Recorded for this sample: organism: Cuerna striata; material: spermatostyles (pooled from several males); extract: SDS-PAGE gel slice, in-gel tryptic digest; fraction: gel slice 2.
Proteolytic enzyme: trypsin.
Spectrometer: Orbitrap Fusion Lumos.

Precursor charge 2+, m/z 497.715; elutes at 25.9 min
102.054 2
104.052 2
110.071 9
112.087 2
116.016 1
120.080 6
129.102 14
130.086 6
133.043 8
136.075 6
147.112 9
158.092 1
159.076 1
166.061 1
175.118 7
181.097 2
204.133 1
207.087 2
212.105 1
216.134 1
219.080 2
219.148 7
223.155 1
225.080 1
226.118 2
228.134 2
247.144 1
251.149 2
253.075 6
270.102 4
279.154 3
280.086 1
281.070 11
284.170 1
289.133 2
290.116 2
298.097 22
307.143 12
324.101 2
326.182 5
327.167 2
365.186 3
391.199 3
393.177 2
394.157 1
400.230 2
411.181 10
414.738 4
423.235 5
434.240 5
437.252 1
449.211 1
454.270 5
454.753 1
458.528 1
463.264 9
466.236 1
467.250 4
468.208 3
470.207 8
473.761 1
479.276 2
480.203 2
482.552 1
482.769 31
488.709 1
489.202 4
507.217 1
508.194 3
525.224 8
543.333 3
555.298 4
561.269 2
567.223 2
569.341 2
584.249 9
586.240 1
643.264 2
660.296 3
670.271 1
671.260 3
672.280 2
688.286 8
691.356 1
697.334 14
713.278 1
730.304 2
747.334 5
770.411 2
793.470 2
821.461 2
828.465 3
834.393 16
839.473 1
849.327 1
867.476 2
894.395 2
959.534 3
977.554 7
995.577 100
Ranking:
#1 C(cam)HLNYC(cam)K, probability 99%
Formula: C41H63N13O12S2
Intensity explained: 37%
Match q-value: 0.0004
Source protein: Cytosol aminopeptidase (g.23098, A0A1B6G7K8)
Position in protein: 501-507
Neutral mass: 993.415 Da
Peptide ends: one end was not made by the enzyme
Peak annotations:
imm H	110.07
y1-H2O	129.10
y1-NH3	130.09
a1	133.04
imm Y	136.08
y1	147.11
a2	270.10
b2-H2O	280.09
y2-H2O	289.13
y2-NH3	290.12
b2	298.10
y2	307.14
internal LNY	391.20
b3	411.18
y3	470.21
precursor-H2O^2	488.71
precursor-NH3^2	489.20
b4-H2O	507.22
b4-NH3	508.19
b4	525.22
y4-NH3	567.22
y4	584.25
a5	660.30
b5-H2O	670.27
b5-NH3	671.26
b5	688.29
y5	697.33
y6	834.39